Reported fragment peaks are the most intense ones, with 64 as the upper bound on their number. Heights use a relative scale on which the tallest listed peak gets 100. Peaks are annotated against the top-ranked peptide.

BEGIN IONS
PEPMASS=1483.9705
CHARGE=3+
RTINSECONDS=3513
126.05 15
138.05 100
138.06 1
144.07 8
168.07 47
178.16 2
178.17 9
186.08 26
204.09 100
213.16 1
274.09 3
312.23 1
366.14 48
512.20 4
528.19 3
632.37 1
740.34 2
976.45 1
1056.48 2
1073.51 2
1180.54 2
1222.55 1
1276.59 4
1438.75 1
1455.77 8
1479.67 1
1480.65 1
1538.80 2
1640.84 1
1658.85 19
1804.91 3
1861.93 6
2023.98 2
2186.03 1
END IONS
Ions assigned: 976.45 -> y9+, 1073.51 -> y10+ +P, 213.16 -> b2+ +VL, 312.23 -> b3+ +V, 1056.48 -> y10-NH3+, 138.05 -> ox HexNAc fragment, 144.07 -> ox HexNAc fragment, 168.07 -> ox HexNAc-2H2O, 186.08 -> ox HexNAc-H2O, 204.09 -> ox HexNAc, 366.14 -> ox HexHexNAc, 512.20 -> ox HexHexNAcFuc, 528.19 -> ox Hex2HexNAc, 1455.77 -> Y0+, 1658.85 -> Y1+, 1804.91 -> Y1+Fuc+, 1861.93 -> Y2+, 2023.98 -> Y3+, 2186.03 -> Y4+
Sequences that fit: {"VLVAPPSEEANTTK carrying about 2994 Da of N-glycan of unsettled composition": "90%"}
Precursor neutral mass: 4448.890 Da

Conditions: Proteins reduced (DTT), alkylated (iodoacetamide), trypsin digested twice, desalted on C18/HLB; intact glycopeptides enriched by Oasis MAX and/or ZIC-HILIC in different orders; some treated with exoglycosidases; LC-MS/MS on Orbitrap Fusion Lumos with stepped collision energy. Experimental condition: organism: Mus musculus; material: brain; treatment: untreated; extract: C18 desalting, MAX then HILIC glycopeptide enrichment. The sample was digested using trypsin. The fragmentation method was HCD, and the measurements were made on Orbitrap Fusion Lumos.